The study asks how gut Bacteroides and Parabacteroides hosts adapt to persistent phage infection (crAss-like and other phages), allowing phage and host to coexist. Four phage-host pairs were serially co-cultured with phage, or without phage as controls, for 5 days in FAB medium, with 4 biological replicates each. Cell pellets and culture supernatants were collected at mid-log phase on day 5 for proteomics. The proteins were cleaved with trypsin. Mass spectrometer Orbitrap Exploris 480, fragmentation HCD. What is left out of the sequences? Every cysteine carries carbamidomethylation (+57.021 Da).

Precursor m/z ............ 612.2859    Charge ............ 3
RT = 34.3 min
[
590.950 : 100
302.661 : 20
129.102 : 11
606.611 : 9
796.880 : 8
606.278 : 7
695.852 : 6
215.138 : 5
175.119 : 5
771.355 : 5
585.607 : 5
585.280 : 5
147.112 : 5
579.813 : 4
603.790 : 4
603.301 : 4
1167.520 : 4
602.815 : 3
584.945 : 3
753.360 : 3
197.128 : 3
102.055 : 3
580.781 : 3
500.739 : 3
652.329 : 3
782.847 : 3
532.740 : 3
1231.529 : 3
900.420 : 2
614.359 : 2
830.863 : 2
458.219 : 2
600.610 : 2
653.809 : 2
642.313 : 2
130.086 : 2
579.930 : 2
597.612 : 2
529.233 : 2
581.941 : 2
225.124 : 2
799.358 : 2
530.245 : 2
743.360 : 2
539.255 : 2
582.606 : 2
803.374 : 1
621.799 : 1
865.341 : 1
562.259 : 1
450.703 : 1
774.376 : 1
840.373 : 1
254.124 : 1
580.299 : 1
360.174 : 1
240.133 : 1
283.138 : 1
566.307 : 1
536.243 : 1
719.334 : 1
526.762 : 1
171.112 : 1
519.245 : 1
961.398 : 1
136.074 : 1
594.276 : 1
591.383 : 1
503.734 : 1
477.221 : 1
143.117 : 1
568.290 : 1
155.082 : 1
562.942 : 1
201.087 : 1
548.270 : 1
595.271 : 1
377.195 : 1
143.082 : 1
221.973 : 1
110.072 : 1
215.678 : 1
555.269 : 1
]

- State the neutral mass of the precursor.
  The expression (m/z − 1.00728) × 3 evaluates to 1833.836 Da.

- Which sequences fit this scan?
  1. NREEIEM(+15.99)PTDSRGER (confidence 0.99)

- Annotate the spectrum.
  102.055 -> immonium E; 175.119 -> y1; 254.124 -> b2-NH3; 302.661 -> y5^2; 360.174 -> y6^2; 450.703 -> b7-H2O^2; 500.739 -> y9-CH4SO^2; 529.233 -> b4; 532.740 -> y9^2; 590.950 -> prec-CH4SO^3; 606.278 -> prec-H2O^3; 606.611 -> prec-NH3^3; 642.313 -> b5; 653.809 -> y11^2; 719.334 -> y6; 753.360 -> b6-H2O; 771.355 -> b6; 782.847 -> y13^2; 803.374 -> y7-NH3; 830.863 -> b14^2; 900.420 -> y8-NH3; 1167.520 -> b10-CH4SO; 1231.529 -> b10